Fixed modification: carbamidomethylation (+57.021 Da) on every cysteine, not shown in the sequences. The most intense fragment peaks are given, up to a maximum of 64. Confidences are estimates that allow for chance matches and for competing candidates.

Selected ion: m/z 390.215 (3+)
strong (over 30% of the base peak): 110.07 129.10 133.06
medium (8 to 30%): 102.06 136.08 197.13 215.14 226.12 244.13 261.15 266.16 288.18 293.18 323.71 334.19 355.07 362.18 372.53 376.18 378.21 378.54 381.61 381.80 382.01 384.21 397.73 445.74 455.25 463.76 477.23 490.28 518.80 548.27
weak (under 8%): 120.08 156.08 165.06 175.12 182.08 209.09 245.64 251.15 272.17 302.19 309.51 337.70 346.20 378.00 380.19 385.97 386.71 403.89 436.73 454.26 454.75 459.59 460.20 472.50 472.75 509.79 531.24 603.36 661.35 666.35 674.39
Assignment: ELHKLATDKN (confidence 0.99)
Modifications: none | Molecular formula: C50H85N15O17 | Share of listed intensity explained: 48% | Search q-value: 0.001 | Source protein: Ferritin heavy chain (FTH1, P02794) | Species: Homo sapiens | Neutral mass: 1167.623 Da
Fragment assignments:
mz,ion
110.07,imm(H)
133.06,y1
215.14,a2
384.21,precursor-H2O³⁺
362.18,b3-H2O
266.16,int(HK)
490.28,b4-H2O
102.06,a1
244.13,y2-NH3
463.76,y8²⁺
477.23,y4
518.80,b9²⁺
445.74,b8-H2O²⁺
455.25,y8-NH3²⁺
548.27,y5
261.15,y2
376.18,y3
337.70,b6-H2O²⁺
302.19,b5-H2O²⁺
603.36,b5-H2O
509.79,b9-H2O²⁺
460.20,y4-NH3
245.64,b4-H2O²⁺
454.75,b8²⁺
661.35,y6
251.15,int(LH)
674.39,b6-H2O
531.24,y5-NH3
309.51,y8³⁺
386.71,y7-NH3²⁺
380.19,b3

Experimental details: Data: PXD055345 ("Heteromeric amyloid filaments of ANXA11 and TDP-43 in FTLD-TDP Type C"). The sample was sourced from Homo sapiens. The digesting enzyme was chymotrypsin. The peptide ions were fragmented by HCD; the mass spectrometer was Q Exactive Plus.